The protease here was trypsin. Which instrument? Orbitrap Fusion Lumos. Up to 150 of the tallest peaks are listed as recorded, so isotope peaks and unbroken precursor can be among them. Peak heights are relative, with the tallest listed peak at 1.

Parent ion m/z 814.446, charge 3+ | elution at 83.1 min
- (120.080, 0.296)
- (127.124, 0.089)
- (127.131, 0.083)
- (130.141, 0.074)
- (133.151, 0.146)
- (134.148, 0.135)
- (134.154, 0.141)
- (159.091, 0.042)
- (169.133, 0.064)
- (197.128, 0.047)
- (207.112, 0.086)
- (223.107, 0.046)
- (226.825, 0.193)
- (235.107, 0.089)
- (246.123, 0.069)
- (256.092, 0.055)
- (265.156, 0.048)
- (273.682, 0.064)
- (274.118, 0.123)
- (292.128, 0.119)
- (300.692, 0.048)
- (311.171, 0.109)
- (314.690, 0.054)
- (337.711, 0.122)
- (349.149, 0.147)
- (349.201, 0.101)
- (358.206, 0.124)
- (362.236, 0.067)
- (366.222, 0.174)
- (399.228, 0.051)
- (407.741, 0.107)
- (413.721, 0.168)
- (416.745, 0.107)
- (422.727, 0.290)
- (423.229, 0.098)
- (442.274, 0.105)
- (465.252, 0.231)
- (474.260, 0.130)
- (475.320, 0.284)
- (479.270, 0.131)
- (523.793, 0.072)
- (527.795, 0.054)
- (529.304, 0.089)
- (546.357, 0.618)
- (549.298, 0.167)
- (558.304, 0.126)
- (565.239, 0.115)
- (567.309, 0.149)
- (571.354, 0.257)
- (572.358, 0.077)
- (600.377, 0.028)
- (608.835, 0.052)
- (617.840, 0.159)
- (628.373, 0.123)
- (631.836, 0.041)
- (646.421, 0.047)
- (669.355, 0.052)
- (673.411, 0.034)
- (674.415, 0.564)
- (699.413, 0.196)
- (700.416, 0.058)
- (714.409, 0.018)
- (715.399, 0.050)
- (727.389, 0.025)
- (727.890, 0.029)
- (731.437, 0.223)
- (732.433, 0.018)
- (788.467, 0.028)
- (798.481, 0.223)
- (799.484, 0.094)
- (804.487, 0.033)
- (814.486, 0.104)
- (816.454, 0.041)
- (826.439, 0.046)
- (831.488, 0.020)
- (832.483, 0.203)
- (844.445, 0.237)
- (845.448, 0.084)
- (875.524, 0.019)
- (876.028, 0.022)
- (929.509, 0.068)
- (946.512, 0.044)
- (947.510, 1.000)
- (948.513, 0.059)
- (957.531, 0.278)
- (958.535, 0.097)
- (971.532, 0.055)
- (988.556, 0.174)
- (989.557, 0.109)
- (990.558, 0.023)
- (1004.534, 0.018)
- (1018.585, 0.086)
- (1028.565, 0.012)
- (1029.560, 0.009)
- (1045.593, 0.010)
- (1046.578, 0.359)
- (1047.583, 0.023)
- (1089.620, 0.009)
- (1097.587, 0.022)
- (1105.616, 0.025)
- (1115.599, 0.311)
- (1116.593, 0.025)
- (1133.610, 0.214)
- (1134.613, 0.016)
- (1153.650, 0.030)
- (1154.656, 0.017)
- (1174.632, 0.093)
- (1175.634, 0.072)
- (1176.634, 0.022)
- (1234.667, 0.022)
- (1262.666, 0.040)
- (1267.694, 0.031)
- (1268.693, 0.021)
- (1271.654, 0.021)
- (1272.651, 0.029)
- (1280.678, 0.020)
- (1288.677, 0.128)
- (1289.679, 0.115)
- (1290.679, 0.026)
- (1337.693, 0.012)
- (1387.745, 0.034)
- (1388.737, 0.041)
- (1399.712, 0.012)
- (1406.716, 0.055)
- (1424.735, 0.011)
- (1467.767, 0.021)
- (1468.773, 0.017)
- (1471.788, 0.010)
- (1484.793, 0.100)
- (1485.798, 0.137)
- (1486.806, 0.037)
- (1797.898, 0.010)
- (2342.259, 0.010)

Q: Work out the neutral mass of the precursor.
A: The calculation (m/z − 1.00728) × 3 returns 2440.316 Da.

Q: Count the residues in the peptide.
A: Its length is 18 residues.

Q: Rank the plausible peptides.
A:
- [TMTpro]-HSVSELPVNWW[Trp->Kynurenin]VQPSVIR (90%)

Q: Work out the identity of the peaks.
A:
| m/z | ion |
|---|---|
| 127.124 | reporter ion |
| 127.131 | reporter ion |
| 130.141 | reporter ion |
| 133.151 | reporter ion |
| 134.148 | reporter ion |
| 134.154 | reporter ion |
| 159.091 | imm(W) |
| 265.156 | b2++ |
| 311.171 | internal PVN |
| 314.690 | b3++ |
| 349.201 | b4-H2O++ |
| 358.206 | b4++ |
| 413.721 | b5-H2O++ |
| 422.727 | b5++ |
| 423.229 | b5++ M+1 |
| 442.274 | b1 |
| 479.270 | b6++ |
| 527.795 | b7++ |
| 529.304 | b2 |
| 571.354 | y5 |
| 572.358 | y5 M+1 |
| 600.377 | a3 |
| 628.373 | b3 |
| 699.413 | y6 |
| 700.416 | y6 M+1 |
| 715.399 | b4 |
| 727.389 | b10++ |
| 727.890 | b10++ M+1 |
| 798.481 | y7 |
| 799.484 | y7 M+1 |
| 816.454 | a5 |
| 826.439 | b5-H2O |
| 844.445 | b5 |
| 845.448 | b5 M+1 |
| 957.531 | b6 |
| 958.535 | b6 M+1 |
| 971.532 | y8-NH3 |
| 988.556 | y8 |
| 989.557 | y8 M+1 |
| 990.558 | y8 M+2 |
| 1153.650 | b8 |
| 1154.656 | b8 M+1 |
| 1174.632 | y9 |
| 1175.634 | y9 M+1 |
| 1176.634 | y9 M+2 |
| 1267.694 | b9 |
| 1268.693 | b9 M+1 |
| 1271.654 | y10-NH3 |
| 1272.651 | y10-NH3 M+1 |
| 1288.677 | y10 |
| 1289.679 | y10 M+1 |
| 1290.679 | y10 M+2 |
| 1387.745 | y11 |
| 1388.737 | y11 M+1 |
| 1467.767 | y12-NH3 |
| 1468.773 | y12-NH3 M+1 |
| 1484.793 | y12 |
| 1485.798 | y12 M+1 |
| 1486.806 | y12 M+2 |

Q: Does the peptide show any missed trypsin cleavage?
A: No missed cleavages.